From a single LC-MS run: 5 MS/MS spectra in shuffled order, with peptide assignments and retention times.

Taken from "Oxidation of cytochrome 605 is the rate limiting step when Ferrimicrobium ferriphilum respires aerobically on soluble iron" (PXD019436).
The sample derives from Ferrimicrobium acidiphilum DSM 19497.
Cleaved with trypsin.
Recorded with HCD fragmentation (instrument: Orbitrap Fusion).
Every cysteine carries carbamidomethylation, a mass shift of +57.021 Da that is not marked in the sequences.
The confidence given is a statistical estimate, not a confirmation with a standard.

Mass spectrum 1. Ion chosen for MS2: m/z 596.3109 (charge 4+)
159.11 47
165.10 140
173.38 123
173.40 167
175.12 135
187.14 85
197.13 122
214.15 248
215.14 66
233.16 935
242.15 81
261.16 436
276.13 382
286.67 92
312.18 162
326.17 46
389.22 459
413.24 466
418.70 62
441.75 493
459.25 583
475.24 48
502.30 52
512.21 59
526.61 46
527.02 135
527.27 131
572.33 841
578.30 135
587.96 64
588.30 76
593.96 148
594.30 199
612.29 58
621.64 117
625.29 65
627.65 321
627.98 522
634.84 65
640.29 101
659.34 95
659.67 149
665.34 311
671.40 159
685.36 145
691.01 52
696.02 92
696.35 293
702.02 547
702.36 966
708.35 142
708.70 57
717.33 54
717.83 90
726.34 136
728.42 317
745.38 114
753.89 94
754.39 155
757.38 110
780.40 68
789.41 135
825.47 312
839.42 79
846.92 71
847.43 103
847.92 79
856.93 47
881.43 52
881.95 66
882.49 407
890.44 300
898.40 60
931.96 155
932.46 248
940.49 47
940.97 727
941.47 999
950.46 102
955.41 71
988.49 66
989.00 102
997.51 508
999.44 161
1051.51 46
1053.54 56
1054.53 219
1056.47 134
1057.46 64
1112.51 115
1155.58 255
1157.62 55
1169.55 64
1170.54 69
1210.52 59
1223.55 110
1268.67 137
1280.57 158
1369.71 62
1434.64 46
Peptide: IFQITSN[Deamidated]AHTLTGDGPGVLFHR [very strong, 98%]
Fragment assignments: y18 2+ isotope 941.47, a2 233.16, y4 572.33, y18 2+ 940.97, y3 459.25, y18 3+ isotope 627.98, y8 2+ 441.75, y7 2+ 413.24, b3 389.22, b2 261.16, y8 882.49, int FQ 276.13, y18 3+ 627.65, y6 728.42, y7 825.47, y19 3+ 665.34, y17 2+ 890.44, y11 1155.58, y18-NH3 2+ 932.46, int QI-CO 214.15, y10 1054.53, y17 3+ isotope 594.30, y2 312.18, y5 671.40, y14 2+ isotope 754.39, y18-H2O 2+ 931.96, y17 3+ 593.96, y13 2+ 685.36, y12 1268.67, y11 2+ 578.30, y15 2+ 789.41, y1 175.12, int IT-H2O 197.13, y14-NH3 2+ 745.38, y16 2+ isotope 847.43, y19-NH3 2+ 989.00, y14 2+ 753.89, y4 2+ 286.67, int IT-CO 187.14, int QI 242.15, y16 2+ 846.92, y19-H2O 2+ 988.49, int IT 215.14, y12 2+ 634.84, y13 1369.71, b4 502.30, y15 3+ 526.61
Retention time: 38.2 min

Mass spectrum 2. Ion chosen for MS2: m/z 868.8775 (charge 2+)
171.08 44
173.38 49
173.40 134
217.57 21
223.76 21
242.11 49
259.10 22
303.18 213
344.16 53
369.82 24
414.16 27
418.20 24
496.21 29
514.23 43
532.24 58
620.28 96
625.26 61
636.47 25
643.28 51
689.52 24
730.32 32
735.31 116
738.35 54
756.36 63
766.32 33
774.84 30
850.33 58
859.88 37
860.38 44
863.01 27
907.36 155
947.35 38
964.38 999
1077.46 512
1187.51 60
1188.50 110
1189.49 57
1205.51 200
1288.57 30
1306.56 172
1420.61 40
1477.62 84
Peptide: STAGNTQLGGDDW[Oxidation]DQR [strong, 90%]
Fragment assignments: y8 964.38, y9 1077.46, y2 303.18, y10 1205.51, y11 1306.56, y7 907.36, y5 735.31, y10-NH3 1188.50, y4 620.28, y13 1477.62, b8-NH3 756.36, y10-H2O 1187.51, b6 532.24, y6 850.33, int NTQ 344.16, b7-NH3 643.28, b3-H2O 242.11, p-NH3 2+ 860.38, b2-H2O 171.08, b6-H2O 514.23, y12 1420.61, y8-NH3 947.35, p-H2O 2+ 859.88, y14-NH3 2+ 766.32, y13-H2O 2+ 730.32, y11-H2O 1288.57, y14 2+ 774.84, b5-NH3 414.16, y3 418.20
Retention time: 25.6 min

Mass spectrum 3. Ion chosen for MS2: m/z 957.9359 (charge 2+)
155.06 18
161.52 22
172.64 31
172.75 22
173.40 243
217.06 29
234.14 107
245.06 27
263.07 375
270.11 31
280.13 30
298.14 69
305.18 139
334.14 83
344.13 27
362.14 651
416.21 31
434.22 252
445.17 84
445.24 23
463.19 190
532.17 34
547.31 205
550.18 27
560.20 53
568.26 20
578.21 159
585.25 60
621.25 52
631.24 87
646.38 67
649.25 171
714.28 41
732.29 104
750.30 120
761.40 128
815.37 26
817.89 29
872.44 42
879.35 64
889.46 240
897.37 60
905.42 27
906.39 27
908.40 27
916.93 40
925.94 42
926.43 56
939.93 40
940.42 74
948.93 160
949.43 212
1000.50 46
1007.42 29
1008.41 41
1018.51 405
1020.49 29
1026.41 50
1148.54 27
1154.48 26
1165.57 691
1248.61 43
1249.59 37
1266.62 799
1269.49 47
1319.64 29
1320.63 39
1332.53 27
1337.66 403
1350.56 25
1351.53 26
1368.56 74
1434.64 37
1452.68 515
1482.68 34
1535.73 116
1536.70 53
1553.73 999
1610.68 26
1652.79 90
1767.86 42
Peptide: M[Oxidation]DVTDATFEQDVIEASK [very strong, 99%]
Fragment assignments: y14 1553.73, y11 1266.62, y10 1165.57, b3 362.14, y13 1452.68, y9 1018.51, y12 1337.66, b2 263.07, y4 434.22, y8 889.46, p-NH3 2+ 949.43, y5 547.31, b4 463.19, b6 649.25, p-H2O 2+ 948.93, b5 578.21, y3 305.18, y7 761.40, b7 750.30, y14-H2O 1535.73, y2 234.14, b7-H2O 732.29, y15 1652.79, b6-H2O 631.24, b4-H2O 445.17, a3 334.14, b12 1368.56, b3-CH4SO 298.14, y6 646.38, b8-H2O 879.35, b6-CH4SO 585.25, b8 897.37, p-CH4SO 2+ isotope 926.43, y14-NH3 1536.70, b5-H2O 560.20, a6 621.25, b9 1026.41, b11 1269.49, y11-H2O 1248.61, y8-NH3 872.44, p-CH4SO 2+ 925.94, y12-NH3 1320.63, y11-NH3 1249.59, y4-H2O 416.21, y15-H2O 2+ 817.89, y12-H2O 1319.64, y10-NH3 1148.54, b3-H2O 344.13, b2-H2O 245.06, b14 1610.68, b12-NH3 1351.53, y8 2+ 445.24
Retention time: 36.9 min

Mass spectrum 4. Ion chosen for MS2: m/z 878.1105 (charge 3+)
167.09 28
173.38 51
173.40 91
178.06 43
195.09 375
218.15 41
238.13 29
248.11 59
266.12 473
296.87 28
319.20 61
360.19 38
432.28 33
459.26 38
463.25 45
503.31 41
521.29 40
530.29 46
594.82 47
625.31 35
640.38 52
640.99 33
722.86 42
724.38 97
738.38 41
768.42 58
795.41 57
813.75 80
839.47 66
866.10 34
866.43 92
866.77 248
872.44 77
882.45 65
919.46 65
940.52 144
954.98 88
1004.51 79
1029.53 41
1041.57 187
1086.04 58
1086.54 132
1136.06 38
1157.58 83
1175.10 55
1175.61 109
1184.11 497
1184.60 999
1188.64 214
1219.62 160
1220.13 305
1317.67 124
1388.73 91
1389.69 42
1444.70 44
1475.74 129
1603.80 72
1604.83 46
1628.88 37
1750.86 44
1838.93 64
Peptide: GHAPVYVASFQSAQ[Deamidated]FTTAQHALTAK [very strong, 99%]
Fragment assignments: y22 2+ isotope 1184.60, y22 2+ 1184.11, b3 266.12, b2 195.09, y23 2+ isotope 1220.13, y11 1188.64, y10 1041.57, y23 2+ 1219.62, y9 940.52, y20 2+ isotope 1086.54, y14 1475.74, y12 1317.67, y22-NH3 2+ 1175.61, b7 724.38, y13 1388.73, y18 2+ 954.98, b11 1157.58, y19 2+ 1004.51, p-NH3 3+ 872.44, y15 1603.80, y8 839.47, y17 2+ 919.46, b9 882.45, y3 319.20, b3-H2O 248.11, y7 768.42, y20 2+ 1086.04, b8 795.41, y22-H2O 2+ 1175.10, y6 640.38, y11 2+ 594.82, int PVYVA 530.29, y16 1750.86, b14 1444.70, b14 2+ 722.86, y5 503.31, y2 218.15, b10 1029.53, y14 2+ 738.38, y10 2+ 521.29, int PVYV 459.26, int PVY 360.19, b6 625.31, y4 432.28, a3 238.13, a2 167.09
Retention time: 35.6 min

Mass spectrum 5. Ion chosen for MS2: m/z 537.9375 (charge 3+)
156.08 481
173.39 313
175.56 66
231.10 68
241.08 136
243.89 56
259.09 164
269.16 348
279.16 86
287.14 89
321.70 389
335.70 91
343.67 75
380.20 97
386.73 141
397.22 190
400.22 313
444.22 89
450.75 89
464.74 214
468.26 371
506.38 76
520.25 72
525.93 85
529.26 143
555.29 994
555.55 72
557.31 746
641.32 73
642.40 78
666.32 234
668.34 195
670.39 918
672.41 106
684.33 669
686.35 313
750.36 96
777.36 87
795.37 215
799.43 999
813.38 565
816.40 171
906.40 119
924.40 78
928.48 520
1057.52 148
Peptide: LGRTELEEESAQLH [very strong, 99%]
Fragment assignments: b7 799.43, y5 555.29, b6 670.39, b5 557.31, y6 684.33, y7 813.38, b8 928.48, y1 156.08, y4 468.26, y2 269.16, b7 2+ 400.22, y6-H2O 666.32, y7-H2O 795.37, b8 2+ 464.74, y3 397.22, int EE 259.09, b9 1057.52, b9 2+ 529.26, int EE-H2O 241.08, b6 2+ 335.70, int SAQ 287.14, b5 2+ 279.16, a6 642.40, y8-H2O 924.40, b9-H2O 2+ 520.25, int TE 231.10
Retention time: 27.1 min